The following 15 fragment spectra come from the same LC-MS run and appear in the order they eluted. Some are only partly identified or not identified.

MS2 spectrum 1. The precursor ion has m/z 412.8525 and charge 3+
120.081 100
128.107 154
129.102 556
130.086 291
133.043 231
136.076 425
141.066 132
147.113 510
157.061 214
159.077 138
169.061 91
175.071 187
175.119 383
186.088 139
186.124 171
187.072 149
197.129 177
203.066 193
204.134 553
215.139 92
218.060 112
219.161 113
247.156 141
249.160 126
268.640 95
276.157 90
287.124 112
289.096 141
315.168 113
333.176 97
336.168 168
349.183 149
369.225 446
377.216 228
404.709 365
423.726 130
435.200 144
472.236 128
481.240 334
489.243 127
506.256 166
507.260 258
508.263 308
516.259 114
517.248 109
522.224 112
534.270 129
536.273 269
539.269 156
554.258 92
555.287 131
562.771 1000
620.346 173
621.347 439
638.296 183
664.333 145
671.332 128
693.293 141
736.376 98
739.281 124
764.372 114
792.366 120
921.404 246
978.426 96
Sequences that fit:
* RYDSC(cam)GEPPR (confidence 0.99)
Monoisotopic mass: 1235.5353 Da
Order not fixed by the main ion series: R1-D3
Explained peaks: 133.043 = Imm-C(cam) | 136.076 = Imm-Y | 175.119 = y1 | 369.225 = y3 | 435.200 = b3 | 481.240 = y4-17 | 522.224 = b4 | 555.287 = y5 | 739.281 = b6

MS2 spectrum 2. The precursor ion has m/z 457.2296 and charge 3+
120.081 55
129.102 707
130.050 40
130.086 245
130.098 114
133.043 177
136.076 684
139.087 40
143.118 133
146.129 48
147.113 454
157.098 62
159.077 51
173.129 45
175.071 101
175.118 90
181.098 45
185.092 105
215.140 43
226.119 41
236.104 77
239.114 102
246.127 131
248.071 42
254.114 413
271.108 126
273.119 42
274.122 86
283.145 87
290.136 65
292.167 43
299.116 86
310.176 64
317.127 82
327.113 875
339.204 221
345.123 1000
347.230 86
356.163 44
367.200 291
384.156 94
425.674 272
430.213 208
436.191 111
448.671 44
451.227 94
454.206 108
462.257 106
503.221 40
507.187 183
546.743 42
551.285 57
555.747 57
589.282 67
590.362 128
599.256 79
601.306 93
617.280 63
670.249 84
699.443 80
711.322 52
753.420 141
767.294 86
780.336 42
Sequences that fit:
* HTGASYYKDSLK (confidence 0.99)
Monoisotopic mass: 1368.6674 Da
Order not fixed by the main ion series: H1-T2, G3-S5
Explained peaks: 129.102 = y1-18 | 130.086 = y1-17 | 136.076 = Imm-Y | 147.113 = y1 | 239.114 = b2 | 347.230 = y3 | 436.191 = b5-18 | 451.227 = prec-18(3+) | 454.206 = b5 | 462.257 = y4 | 503.221 = b9-18(2+) | 546.743 = b10-18(2+) | 555.747 = b10(2+) | 590.362 = y5 | 599.256 = b6-18 | 753.420 = y6 | 780.336 = b7

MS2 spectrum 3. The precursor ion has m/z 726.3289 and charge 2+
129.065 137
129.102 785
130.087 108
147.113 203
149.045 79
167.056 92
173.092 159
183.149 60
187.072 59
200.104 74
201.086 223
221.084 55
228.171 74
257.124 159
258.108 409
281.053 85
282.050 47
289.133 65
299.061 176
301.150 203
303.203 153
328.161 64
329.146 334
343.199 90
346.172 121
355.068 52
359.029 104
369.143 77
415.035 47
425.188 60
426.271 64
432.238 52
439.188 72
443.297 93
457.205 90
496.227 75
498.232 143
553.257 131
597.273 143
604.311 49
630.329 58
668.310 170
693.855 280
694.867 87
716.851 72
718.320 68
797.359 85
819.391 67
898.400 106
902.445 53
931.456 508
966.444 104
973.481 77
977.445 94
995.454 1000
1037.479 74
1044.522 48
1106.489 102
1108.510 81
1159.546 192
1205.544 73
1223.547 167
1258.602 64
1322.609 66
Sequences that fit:
* AEGAQPTEATAMM(ox)K (confidence 0.55)
* AEGAQPTEATAM(ox)MK (confidence 0.45)
Explained peaks (first sequence): 129.065 = internal GA | 129.102 = y1-18 | 130.087 = y1-17 | 147.113 = y1 | 173.092 = a2 | 187.072 = internal EG | 200.104 = internal AQ | 201.086 = b2 | 257.124 = internal GAQ | 258.108 = b3 | 301.150 = a4 | 329.146 = b4 | 425.188 = y3 | 439.188 = b5-18 | 457.205 = b5 | 496.227 = y4 | 498.232 = y9(2+) | 553.257 = y10-18(2+) | 597.273 = y5 | 604.311 = y6-64 | 668.310 = y6 | 797.359 = y7 | 898.400 = y8 | 931.456 = y9-64 | 977.445 = y9-18 | 995.454 = y9 | 1106.489 = y10-17

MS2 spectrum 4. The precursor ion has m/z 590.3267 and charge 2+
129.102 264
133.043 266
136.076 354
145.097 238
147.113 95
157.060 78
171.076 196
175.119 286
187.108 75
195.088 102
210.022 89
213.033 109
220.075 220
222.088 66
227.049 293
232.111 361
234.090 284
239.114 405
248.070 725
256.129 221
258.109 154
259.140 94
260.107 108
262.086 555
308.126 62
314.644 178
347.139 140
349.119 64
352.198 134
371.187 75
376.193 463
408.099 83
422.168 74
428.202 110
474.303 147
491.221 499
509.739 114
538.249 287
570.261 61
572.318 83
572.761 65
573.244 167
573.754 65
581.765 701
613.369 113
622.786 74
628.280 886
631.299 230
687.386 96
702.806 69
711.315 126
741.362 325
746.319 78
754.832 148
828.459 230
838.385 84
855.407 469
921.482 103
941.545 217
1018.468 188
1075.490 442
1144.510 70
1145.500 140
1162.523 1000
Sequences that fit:
* THITNPAQGLK (confidence 0.90)
Monoisotopic mass: 1178.6408 Da
Order not fixed by the main ion series: T1-H2, T4-N5, P6-L10
Explained peaks: 129.102 = y1-18 | 147.113 = y1 | 239.114 = b2 | 352.198 = b3 | 613.369 = y6 | 828.459 = y8 | 941.545 = y9
Another precursor seems to contribute: TC(cam)SC(cam)VSGYNLHDNSR [z=3] - 175.119 = y1 | 262.086 = b2 | 349.119 = b3 | 376.193 = y3 | 491.221 = y4 | 628.280 = y5 | 741.362 = y6 | 855.407 = y7 | 1018.468 = y8 | 1075.490 = y9 | 1162.523 = y10

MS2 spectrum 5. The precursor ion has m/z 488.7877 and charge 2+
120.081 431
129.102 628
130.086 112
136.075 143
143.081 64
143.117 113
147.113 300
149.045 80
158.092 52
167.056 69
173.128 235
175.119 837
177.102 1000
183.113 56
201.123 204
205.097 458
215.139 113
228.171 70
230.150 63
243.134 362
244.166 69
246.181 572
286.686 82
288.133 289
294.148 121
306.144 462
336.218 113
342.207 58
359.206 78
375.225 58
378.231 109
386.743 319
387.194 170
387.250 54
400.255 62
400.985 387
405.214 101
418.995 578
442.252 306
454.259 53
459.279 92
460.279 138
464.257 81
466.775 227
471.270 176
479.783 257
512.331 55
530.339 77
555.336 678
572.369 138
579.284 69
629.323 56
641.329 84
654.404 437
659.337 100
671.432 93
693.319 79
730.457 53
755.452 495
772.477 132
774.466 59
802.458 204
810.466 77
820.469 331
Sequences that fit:
* GFTVIQRR (confidence 0.99)
Monoisotopic mass: 975.5614 Da
Order not fixed by the main ion series: Q6-R7
Explained peaks: 120.081 = Imm-F | 158.092 = y1-17 | 173.128 = internal TV-28 | 175.119 = y1 | 177.102 = a2 | 183.113 = internal TV-18 | 201.123 = internal TV | 205.097 = b2 | 286.686 = y4(2+) | 288.133 = b3-18 | 306.144 = b3 | 336.218 = y5(2+) | 378.231 = y6-17(2+) | 386.743 = y6(2+) | 405.214 = b4 | 442.252 = y3-17 | 459.279 = y3 | 460.279 = y7(2+) | 479.783 = prec-18(2+) | 555.336 = y4-17 | 572.369 = y4 | 629.323 = b6-17 | 654.404 = y5-17 | 671.432 = y5 | 755.452 = y6-17 | 772.477 = y6 | 774.466 = a7 | 802.458 = b7

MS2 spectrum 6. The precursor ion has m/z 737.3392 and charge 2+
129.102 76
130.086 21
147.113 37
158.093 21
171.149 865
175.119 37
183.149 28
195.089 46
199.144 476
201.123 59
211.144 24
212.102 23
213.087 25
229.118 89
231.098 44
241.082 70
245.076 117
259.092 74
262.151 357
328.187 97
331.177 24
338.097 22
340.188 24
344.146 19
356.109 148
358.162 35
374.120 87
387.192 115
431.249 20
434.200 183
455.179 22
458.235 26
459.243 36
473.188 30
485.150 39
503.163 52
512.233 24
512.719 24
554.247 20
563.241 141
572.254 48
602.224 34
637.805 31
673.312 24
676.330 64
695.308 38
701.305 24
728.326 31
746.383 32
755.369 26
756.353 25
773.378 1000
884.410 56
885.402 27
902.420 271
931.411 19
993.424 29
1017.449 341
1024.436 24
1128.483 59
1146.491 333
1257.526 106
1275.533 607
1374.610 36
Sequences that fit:
* VVEEDEPLEGDSR (confidence 0.99)
Monoisotopic mass: 1472.6631 Da
Order not fixed by the main ion series: G10-D11
Explained peaks: 158.093 = y1-17 | 171.149 = a2 | 175.119 = y1 | 183.149 = internal PL-28 | 199.144 = b2 | 201.123 = internal VE-28 | 211.144 = internal PL | 229.118 = internal VE | 231.098 = internal EE-28 | 241.082 = internal EE-18 | 245.076 = internal ED | 259.092 = internal EE | 262.151 = y2 | 328.187 = b3 | 340.188 = internal EPL | 356.109 = internal EED-18 | 358.162 = internal VEE | 374.120 = internal EED | 387.192 = y7(2+) | 434.200 = y4 | 473.188 = internal VEED | 503.163 = internal EEDE | 512.233 = internal PLEGD | 554.247 = b5-18 | 563.241 = y5 | 572.254 = b5 | 676.330 = y6 | 701.305 = b6 | 728.326 = prec-18(2+) | 755.369 = y7-18 | 756.353 = y7-17 | 773.378 = y7 | 884.410 = y8-18 | 885.402 = y8-17 | 902.420 = y8 | 1017.449 = y9 | 1128.483 = y10-18 | 1146.491 = y10 | 1257.526 = y11-18 | 1275.533 = y11 | 1374.610 = y12

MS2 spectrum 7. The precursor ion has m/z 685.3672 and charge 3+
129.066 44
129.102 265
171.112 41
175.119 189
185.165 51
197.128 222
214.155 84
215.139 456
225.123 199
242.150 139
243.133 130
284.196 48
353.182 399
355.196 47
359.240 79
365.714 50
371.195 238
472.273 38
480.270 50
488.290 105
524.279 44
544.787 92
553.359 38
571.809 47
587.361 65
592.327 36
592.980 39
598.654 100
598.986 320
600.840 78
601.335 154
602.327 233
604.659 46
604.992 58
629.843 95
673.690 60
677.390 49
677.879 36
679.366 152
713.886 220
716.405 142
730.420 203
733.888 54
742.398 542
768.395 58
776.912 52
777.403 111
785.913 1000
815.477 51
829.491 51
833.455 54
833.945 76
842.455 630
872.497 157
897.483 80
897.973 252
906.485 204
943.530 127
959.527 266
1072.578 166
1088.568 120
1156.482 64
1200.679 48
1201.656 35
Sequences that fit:
* ELQLSGPEKENVKNEALR (confidence 0.99)
Monoisotopic mass: 2053.0804 Da
Order not fixed by the main ion series: E1-L2, P7-E8, A16-L17
Explained peaks: 175.119 = y1 | 214.155 = internal LQ-28 | 215.139 = a2 | 225.123 = b2-18 | 242.150 = internal LQ | 243.133 = b2 | 353.182 = b3-18 | 355.196 = internal PEK | 359.240 = y3 | 365.714 = y6(2+) | 371.195 = b3 | 472.273 = y8(2+) | 488.290 = y4 | 592.327 = y10-17(2+) | 600.840 = y10(2+) | 602.327 = y5 | 604.659 = y16(3+) | 604.992 = y16(3+) iso1 | 679.366 = prec-18(3+) | 713.886 = y12(2+) | 730.420 = y6 | 733.888 = y13-17(2+) | 742.398 = y13(2+) | 776.912 = y14-18(2+) | 777.403 = y14-17(2+) | 785.913 = y14(2+) | 829.491 = y7 | 833.455 = y15-18(2+) | 833.945 = y15-17(2+) | 842.455 = y15(2+) | 897.483 = y16-18(2+) | 897.973 = y16-17(2+) | 906.485 = y16(2+) | 943.530 = y8 | 1072.578 = y9 | 1200.679 = y10

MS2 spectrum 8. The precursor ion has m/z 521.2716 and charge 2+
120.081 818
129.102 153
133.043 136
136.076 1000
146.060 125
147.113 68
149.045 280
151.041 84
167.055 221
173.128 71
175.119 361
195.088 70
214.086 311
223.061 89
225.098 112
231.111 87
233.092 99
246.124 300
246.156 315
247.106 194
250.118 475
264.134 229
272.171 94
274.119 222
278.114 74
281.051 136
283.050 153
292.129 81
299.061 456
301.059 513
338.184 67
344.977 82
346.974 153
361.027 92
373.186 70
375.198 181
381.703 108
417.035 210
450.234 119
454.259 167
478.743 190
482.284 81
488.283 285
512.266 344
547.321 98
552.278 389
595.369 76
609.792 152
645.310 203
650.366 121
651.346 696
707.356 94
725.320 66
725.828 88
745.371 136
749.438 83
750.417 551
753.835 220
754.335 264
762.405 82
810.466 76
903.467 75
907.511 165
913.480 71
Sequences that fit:
* YEVYQLAR (confidence 0.95)
Monoisotopic mass: 1040.5291 Da
Order not fixed by the main ion series: Y1-E2, Y4-L6
Explained peaks: 136.076 = Imm-Y | 175.119 = y1 | 246.156 = y2 | 512.266 = prec-18(2+) | 650.366 = y5 | 749.438 = y6

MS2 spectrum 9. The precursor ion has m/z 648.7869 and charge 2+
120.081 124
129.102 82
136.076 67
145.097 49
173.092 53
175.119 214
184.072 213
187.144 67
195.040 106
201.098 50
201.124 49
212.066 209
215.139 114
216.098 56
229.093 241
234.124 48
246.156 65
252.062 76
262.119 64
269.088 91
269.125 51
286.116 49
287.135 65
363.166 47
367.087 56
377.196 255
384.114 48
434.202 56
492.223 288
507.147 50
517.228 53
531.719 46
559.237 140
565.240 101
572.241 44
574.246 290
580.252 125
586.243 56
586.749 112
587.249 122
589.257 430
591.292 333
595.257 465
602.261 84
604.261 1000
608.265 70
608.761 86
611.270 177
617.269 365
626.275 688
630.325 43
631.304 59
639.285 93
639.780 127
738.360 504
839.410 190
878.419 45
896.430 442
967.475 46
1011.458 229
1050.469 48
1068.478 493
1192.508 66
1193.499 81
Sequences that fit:
* NNGDGTFVDMAR (confidence 0.99)
Monoisotopic mass: 1295.5564 Da
Order not fixed by the main ion series: none
Explained peaks: 120.081 = Imm-F | 175.119 = y1 | 201.098 = a2 | 212.066 = b2-17 | 229.093 = b2 | 246.156 = y2 | 269.088 = b3-17 | 286.116 = b3 | 377.196 = y3 | 384.114 = b4-17 | 492.223 = y4 | 591.292 = y5 | 639.780 = prec-18(2+) | 738.360 = y6 | 839.410 = y7 | 878.419 = y8-18 | 896.430 = y8 | 1011.458 = y9 | 1050.469 = y10-18 | 1068.478 = y10

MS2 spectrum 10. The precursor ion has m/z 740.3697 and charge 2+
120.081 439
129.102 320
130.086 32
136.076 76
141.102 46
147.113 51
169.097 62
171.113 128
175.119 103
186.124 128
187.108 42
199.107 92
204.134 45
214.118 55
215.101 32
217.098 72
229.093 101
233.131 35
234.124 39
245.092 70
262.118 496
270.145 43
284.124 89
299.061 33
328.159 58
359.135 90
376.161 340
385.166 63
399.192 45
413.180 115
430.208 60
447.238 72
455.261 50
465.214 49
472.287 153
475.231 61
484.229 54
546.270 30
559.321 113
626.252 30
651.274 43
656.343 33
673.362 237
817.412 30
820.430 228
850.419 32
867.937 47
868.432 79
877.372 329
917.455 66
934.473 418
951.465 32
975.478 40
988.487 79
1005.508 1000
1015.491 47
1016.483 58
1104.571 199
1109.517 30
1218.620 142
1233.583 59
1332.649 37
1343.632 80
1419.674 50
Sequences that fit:
* FNNVANFNSPSLR (confidence 0.99)
Monoisotopic mass: 1478.7266 Da
Order not fixed by the main ion series: F1-N2, P10-L12
Explained peaks: 120.081 = Imm-F | 171.113 = internal VA | 175.119 = y1 | 186.124 = internal NV-28 | 214.118 = internal NV | 229.093 = internal NN | 234.124 = a2 | 245.092 = b2-17 | 262.118 = b2 | 328.159 = internal NNV | 359.135 = b3-17 | 376.161 = b3 | 455.261 = y4-17 | 472.287 = y4 | 475.231 = b4 | 546.270 = b5 | 559.321 = y5 | 673.362 = y6 | 820.430 = y7 | 934.473 = y8 | 988.487 = y9-17 | 1005.508 = y9 | 1104.571 = y10 | 1218.620 = y11
Another precursor seems to contribute: TPADVTTLSVEVKPEADC(cam)TGK [z=3] - 147.113 = y1 | 199.107 = b2 | 204.134 = y2 | 270.145 = b3 | 465.214 = y4 | 651.274 = y6 | 877.372 = y8 | 1233.583 = y11 | 1332.649 = y12 | 1419.674 = y13

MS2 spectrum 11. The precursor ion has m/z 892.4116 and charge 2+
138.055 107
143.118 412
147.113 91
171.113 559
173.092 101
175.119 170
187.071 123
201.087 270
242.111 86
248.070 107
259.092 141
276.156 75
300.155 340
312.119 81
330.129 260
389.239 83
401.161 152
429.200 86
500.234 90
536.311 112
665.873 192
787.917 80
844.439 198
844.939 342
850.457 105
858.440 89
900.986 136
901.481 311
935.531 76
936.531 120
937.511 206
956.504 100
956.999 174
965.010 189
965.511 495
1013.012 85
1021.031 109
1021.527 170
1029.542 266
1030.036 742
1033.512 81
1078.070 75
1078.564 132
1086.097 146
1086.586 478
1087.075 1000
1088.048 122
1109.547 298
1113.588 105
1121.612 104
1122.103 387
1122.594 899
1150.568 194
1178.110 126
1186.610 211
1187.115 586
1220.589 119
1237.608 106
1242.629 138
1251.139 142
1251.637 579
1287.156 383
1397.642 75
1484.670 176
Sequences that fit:
* DAISC(cam)QGDSGGSLFLEK (confidence 0.90)
Monoisotopic mass: 1782.8094 Da
Order not fixed by the main ion series: D1-A2, G7-L13
Explained peaks: 147.113 = y1 | 187.071 = b2 | 276.156 = y2 | 300.155 = b3 | 389.239 = y3 | 536.311 = y4 | 1109.547 = y11 | 1220.589 = y12-17 | 1237.608 = y12 | 1397.642 = y13 | 1484.670 = y14

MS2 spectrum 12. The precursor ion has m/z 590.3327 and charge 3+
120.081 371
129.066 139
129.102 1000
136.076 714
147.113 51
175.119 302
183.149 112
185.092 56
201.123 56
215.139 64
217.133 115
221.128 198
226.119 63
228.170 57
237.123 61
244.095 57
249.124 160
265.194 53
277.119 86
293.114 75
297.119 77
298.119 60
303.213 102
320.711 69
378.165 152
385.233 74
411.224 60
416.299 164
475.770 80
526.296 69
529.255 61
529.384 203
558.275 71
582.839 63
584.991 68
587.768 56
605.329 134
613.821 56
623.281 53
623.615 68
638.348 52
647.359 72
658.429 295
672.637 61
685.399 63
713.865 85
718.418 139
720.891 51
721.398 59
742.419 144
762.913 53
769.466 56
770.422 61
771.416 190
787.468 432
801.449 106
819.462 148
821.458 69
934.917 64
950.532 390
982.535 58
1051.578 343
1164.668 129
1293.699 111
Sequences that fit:
* KVTFELTYEELLKR (confidence 0.99)
Monoisotopic mass: 1767.9771 Da
Order not fixed by the main ion series: K1-V2
Explained peaks: 120.081 = Imm-F | 136.076 = Imm-Y | 175.119 = y1 | 201.123 = internal VT | 215.139 = internal LT | 221.128 = internal TF-28 | 228.170 = b2 | 249.124 = internal TF | 265.194 = y4(2+) | 277.119 = internal FE | 293.114 = internal YE | 303.213 = y2 | 320.711 = y5-18(2+) | 378.165 = internal TFE | 385.233 = y6-18(2+) | 416.299 = y3 | 475.770 = y7(2+) | 526.296 = y8(2+) | 529.384 = y4 | 582.839 = y9(2+) | 605.329 = b5 | 638.348 = y10-18(2+) | 647.359 = y10(2+) | 658.429 = y5 | 718.418 = b6 | 720.891 = y11(2+) | 721.398 = y11(2+) iso1 | 762.913 = y12-17(2+) | 769.466 = y6-18 | 771.416 = y12(2+) | 787.468 = y6 | 801.449 = b7-18 | 819.462 = b7 | 950.532 = y7 | 982.535 = b8 | 1051.578 = y8 | 1164.668 = y9 | 1293.699 = y10

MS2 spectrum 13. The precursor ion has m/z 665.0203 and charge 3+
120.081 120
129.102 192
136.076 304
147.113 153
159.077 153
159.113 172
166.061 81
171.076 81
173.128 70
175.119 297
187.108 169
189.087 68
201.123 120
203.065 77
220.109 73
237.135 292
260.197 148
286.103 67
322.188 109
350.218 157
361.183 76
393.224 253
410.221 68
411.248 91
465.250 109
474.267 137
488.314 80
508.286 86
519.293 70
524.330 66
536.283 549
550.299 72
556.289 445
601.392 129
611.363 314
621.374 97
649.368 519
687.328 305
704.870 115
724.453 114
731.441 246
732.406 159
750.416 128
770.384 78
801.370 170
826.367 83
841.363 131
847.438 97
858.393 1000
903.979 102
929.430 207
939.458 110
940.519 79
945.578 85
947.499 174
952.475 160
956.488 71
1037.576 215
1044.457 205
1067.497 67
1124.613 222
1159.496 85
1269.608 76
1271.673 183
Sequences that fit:
* VSLDVAHFSPSEISLHVR (confidence 0.99)
Monoisotopic mass: 1992.0429 Da
Order not fixed by the main ion series: D4-A6, S11-E12, H16-V17
Explained peaks: 120.081 = Imm-F | 159.113 = a2 | 175.119 = y1 | 187.108 = b2 | 411.248 = y3 | 519.293 = y9(2+) | 524.330 = y4 | 611.363 = y5 | 704.870 = y12(2+) | 724.453 = y6 | 847.438 = y15(2+) | 903.979 = y16(2+) | 940.519 = y8 | 947.499 = y17(2+) | 956.488 = b9 | 1037.576 = y9 | 1124.613 = y10 | 1269.608 = b12 | 1271.673 = y11
Another precursor seems to contribute: VHLDAITSDNAGNMYAFR [z=3] - 237.135 = b2 | 322.188 = y2 | 350.218 = b3 | 393.224 = y3 | 536.283 = b5 | 556.289 = y4 | 649.368 = b6 | 687.328 = y5 | 750.416 = b7 | 801.370 = y6 | 858.393 = y7 | 929.430 = y8 | 952.475 = b9

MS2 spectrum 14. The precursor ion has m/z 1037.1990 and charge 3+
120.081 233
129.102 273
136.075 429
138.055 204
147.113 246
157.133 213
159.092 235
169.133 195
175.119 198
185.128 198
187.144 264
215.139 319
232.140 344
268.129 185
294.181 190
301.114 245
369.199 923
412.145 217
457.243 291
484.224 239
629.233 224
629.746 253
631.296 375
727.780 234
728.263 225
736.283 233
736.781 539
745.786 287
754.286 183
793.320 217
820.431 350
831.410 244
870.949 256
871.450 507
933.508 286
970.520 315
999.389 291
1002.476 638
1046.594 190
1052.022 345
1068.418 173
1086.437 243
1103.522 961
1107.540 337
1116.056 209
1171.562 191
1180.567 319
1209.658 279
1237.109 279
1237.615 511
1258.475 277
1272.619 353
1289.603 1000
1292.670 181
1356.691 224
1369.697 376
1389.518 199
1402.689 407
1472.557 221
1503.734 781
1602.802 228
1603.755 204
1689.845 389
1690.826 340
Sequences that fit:
* TNGKIDELVGNLDPSTVM(ox)YLISYIYFK (confidence 0.90)
Monoisotopic mass: 3108.5729 Da
Order not fixed by the main ion series: T1-L8, G10-D13, P14-V17, S22-I24
Explained peaks: 120.081 = Imm-F | 129.102 = y1-18 | 136.075 = Imm-Y | 147.113 = y1 | 294.181 = y2 | 457.243 = y3 | 820.431 = y6 | 870.949 = y14(2+) | 871.450 = b8 | 933.508 = y7 | 970.520 = b9 | 1046.594 = y8 | 1209.658 = y9 | 1356.691 = y10 | 1369.697 = b13

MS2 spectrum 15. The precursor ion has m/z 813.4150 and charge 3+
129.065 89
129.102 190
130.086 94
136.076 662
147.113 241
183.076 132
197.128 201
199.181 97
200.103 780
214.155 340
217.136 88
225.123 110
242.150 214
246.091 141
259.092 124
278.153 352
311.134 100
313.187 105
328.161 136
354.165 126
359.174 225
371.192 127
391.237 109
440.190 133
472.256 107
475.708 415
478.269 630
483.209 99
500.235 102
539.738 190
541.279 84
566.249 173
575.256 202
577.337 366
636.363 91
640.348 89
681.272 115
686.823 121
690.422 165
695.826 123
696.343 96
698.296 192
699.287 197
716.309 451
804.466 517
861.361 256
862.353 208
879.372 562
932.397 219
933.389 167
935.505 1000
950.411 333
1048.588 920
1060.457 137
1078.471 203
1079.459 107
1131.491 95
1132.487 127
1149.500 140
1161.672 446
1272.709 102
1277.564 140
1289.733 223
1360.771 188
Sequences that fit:
* QLEETDYAQAQLIMNIVSIMK (confidence 0.99)
Monoisotopic mass: 2437.2233 Da
Order not fixed by the main ion series: Q1-L2, T5-D6
Explained peaks: 129.102 = y1-18 | 130.086 = y1-17 | 136.076 = Imm-Y | 147.113 = y1 | 200.103 = internal AQ | 214.155 = a2 | 225.123 = b2-17 | 242.150 = b2 | 246.091 = internal MN | 259.092 = internal EE | 278.153 = y2 | 313.187 = internal AQL | 328.161 = internal QAQ | 354.165 = b3-17 | 359.174 = internal IMN | 371.192 = b3 | 391.237 = y3 | 472.256 = internal LIMN | 478.269 = y4 | 483.209 = b4-17 | 500.235 = b4 | 577.337 = y5 | 636.363 = y11-18(2+) | 690.422 = y6 | 698.296 = b6-18 | 699.287 = b6-17 | 716.309 = b6 | 804.466 = y7 | 861.361 = b7-18 | 862.353 = b7-17 | 879.372 = b7 | 932.397 = b8-18 | 933.389 = b8-17 | 935.505 = y8 | 950.411 = b8 | 1048.588 = y9 | 1060.457 = b9-18 | 1078.471 = b9 | 1131.491 = b10-18 | 1132.487 = b10-17 | 1149.500 = b10 | 1161.672 = y10 | 1272.709 = y11-17 | 1277.564 = b11 | 1289.733 = y11 | 1360.771 = y12

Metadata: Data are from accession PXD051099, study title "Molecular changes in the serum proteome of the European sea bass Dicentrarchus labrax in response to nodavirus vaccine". Origin (species): Dicentrarchus labrax. Conditions of this sample: material: blood serum. The digesting enzyme was trypsin. Instrument | Orbitrap Exploris 480.